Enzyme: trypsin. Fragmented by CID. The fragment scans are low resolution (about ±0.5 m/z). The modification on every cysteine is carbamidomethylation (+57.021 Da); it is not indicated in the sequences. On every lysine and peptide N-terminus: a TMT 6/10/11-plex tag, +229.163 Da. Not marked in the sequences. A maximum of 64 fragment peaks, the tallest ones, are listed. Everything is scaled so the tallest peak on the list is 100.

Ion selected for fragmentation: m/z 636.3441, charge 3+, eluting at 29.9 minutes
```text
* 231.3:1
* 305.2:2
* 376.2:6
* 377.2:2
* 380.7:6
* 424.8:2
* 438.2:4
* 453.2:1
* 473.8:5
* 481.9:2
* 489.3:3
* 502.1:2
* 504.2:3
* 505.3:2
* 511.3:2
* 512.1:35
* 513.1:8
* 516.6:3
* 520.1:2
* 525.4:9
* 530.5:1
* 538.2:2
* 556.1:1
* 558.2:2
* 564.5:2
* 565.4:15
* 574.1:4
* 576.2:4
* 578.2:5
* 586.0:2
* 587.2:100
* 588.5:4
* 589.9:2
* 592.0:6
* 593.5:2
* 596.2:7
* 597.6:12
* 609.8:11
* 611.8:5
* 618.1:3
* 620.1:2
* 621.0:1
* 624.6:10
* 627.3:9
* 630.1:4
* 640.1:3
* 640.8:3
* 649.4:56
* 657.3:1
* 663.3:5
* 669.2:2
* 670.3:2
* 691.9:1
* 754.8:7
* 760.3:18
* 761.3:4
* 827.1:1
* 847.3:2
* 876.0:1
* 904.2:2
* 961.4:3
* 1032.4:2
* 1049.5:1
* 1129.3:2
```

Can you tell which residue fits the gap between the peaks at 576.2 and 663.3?
The gap amounts to 87.1; the matching residue is serine (S) at residue mass 87.0.

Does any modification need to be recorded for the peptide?
Yes. Present: phosphorylation on S3.

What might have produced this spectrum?
RGS[Phospho]PPAAGGSPSSLK
Probability correct: 0.99
Lower-ranked matches: none

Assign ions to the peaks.
376.2: y1, 377.2: y1 13C, 380.7: y5^2, 424.8: b7-H3PO4^2, 438.2: b6^2, 473.8: b7^2, 489.3: y2, 512.1: b3-H3PO4, 513.1: b3-H3PO4 13C, 516.6: y9^2, 525.4: b10-H3PO4^2, 565.4: b10-H2O^2, 576.2: y3, 649.4: y12^2, 663.3: y4, 760.3: y5, 961.4: y8

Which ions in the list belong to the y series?
y1, y2, y3, y4, y5, y8, y9 and y12.

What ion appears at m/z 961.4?
Ion: y8. m/z: 961.4. Corresponds to the last 8 residues (GGSPSSLK), charge 1+.

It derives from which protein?
Krueppel-like factor 3 (Klf3, Q60980), residues 69 to 83.

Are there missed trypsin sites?
1 (after R1).